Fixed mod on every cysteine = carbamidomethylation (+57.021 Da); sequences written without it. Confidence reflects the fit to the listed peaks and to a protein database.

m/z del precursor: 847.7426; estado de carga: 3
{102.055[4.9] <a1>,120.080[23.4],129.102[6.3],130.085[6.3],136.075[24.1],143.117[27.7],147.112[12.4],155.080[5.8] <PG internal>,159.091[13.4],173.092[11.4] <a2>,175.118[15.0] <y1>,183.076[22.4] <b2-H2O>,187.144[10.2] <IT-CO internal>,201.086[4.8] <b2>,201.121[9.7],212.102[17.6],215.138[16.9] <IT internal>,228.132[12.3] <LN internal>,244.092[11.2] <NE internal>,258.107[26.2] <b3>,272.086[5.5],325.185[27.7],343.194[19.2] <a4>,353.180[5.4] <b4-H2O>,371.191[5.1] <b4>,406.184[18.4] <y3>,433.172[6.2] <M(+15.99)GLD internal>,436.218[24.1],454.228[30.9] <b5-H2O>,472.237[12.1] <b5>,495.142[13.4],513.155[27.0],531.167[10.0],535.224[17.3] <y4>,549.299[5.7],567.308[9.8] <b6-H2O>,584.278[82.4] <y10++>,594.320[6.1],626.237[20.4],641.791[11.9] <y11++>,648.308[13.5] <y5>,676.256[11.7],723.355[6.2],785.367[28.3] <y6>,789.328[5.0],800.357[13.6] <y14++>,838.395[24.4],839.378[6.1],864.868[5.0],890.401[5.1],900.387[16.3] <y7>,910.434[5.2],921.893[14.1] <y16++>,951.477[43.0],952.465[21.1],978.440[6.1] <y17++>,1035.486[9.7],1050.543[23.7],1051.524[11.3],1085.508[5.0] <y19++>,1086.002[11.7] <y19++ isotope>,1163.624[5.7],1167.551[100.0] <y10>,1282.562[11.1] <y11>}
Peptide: EAGITLLNEM(+15.99)GLDPGIDHLEACR at M+1 (99%)
Modifications: oxidation on M10 | Formula: C106H174N30O38S2 | Theoretical neutral mass: 2539.2047 Da | Bond coverage: 15 of 22 | Organism: Dictyostelium discoideum | Measured neutral mass: 2540.206 Da (M+1 peak) | Order not shown by the fragments: E1-A2, N8-E9, M10-L12, P14-I16, A21-C22

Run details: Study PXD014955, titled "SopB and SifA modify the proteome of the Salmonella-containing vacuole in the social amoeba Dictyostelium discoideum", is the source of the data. The study's record names Dictyostelium discoideum and Salmonella enterica subsp. enterica serovar Typhimurium str. 14028S. Sample details: fraction: gel slice 3. The digest was prepared with trypsin. These are HCD spectra acquired on Q Exactive.